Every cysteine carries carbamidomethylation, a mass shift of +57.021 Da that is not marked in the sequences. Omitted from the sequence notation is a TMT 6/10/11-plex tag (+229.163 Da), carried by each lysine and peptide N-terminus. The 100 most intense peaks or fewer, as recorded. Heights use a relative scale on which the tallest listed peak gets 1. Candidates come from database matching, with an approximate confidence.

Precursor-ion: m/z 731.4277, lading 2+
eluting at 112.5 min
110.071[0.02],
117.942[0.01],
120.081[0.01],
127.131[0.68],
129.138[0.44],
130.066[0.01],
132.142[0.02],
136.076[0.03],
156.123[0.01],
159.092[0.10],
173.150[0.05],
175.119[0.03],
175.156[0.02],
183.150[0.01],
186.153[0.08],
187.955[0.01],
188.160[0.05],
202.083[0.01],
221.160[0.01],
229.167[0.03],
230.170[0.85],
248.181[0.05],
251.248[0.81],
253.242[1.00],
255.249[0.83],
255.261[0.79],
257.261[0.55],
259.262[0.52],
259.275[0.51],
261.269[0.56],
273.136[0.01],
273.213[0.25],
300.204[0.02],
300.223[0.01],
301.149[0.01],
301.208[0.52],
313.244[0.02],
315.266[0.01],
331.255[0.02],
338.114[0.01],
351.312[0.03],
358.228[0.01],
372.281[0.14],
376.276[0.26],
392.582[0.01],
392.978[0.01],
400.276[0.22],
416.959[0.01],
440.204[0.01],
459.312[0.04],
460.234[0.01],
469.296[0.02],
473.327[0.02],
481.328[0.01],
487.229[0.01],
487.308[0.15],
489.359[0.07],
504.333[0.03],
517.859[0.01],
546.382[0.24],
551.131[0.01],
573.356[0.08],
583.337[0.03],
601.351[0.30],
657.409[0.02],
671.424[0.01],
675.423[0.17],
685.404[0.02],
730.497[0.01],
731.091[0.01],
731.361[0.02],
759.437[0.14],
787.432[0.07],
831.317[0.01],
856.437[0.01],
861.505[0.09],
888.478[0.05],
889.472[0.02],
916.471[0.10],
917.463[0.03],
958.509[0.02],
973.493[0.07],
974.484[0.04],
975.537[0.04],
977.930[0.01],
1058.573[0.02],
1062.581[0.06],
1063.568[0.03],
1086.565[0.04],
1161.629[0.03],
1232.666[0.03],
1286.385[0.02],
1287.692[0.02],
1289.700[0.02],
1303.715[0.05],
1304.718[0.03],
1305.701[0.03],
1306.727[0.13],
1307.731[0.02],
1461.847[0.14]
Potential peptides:
  AVSNWEGLK (firm)
Modifications: only the fixed ones
Chemical formula: C61[13C]8H110N14[15N]2O18
Precursor mass error: +1.1 ppm
Intensity explained: 43%
Bond coverage: 8 of 8
Species: Mytilus galloprovincialis
Residues whose order the peaks leave open: none
Fragment assignments: [(230.17, "intact tag"), (127.13, "reporter"), (301.21, "b1"), (129.14, "reporter"), (601.35, "b4"), (376.28, "y1"), (273.21, "a1"), (546.38, "y3"), (400.28, "b2"), (675.42, "y4"), (487.31, "b3"), (1461.85, "parent"), (759.44, "a5"), (372.28, "a2"), (159.09, "W immonium"), (916.47, "b6"), (861.51, "y5"), (573.36, "a4"), (787.43, "b5"), (973.49, "b7"), (489.36, "y2"), (1062.58, "y7"), (888.48, "a6"), (975.54, "y6"), (459.31, "a3"), (583.34, "b4-H2O"), (657.41, "y4-H2O"), (469.30, "b3-H2O"), (301.15, "VSN internal"), (487.23, "VSNW internal")]

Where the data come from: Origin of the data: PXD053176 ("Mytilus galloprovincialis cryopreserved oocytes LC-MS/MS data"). The sample originates from Mytilus galloprovincialis. Digest: trypsin. MS used: LTQ Orbitrap Elite.